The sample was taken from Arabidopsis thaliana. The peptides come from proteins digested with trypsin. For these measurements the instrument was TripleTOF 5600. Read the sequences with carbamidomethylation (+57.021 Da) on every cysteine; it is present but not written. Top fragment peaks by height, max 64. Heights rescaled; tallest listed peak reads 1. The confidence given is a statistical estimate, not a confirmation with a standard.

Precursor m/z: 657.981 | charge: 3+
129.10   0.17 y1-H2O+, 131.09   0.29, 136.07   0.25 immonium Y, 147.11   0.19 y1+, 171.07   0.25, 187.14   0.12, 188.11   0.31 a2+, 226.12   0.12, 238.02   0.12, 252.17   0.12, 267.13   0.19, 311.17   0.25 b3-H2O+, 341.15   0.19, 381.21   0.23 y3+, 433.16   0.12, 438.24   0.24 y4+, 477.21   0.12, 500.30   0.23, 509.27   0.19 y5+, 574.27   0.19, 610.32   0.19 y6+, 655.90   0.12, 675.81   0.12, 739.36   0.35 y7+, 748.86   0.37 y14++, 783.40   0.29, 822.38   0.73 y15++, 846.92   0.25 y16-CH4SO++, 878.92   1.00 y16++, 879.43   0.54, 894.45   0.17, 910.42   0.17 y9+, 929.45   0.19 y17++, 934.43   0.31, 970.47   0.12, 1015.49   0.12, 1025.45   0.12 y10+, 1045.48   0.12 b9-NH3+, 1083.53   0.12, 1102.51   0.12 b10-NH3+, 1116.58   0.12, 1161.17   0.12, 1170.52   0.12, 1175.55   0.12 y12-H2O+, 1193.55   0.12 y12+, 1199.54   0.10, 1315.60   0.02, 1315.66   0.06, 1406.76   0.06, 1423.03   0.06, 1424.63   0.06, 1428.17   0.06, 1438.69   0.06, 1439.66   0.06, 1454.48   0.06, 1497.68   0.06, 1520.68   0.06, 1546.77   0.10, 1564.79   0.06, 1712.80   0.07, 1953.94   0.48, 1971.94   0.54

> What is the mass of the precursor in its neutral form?
1970.921 Da; that is (m/z − 1.00728) times 3.

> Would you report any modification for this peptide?
Yes. Modification list: oxidation on M4.

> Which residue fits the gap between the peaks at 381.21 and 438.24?
For a gap of 57.03, the match is glycine (G), with residue mass 57.02.

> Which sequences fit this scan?
NTLM(ox)FRPADGNETAGAYK
ID confidence: 0.99

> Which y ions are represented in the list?
y1, y3, y4, y5, y6, y7, y9, y10, y12, y14, y15, y16 and y17.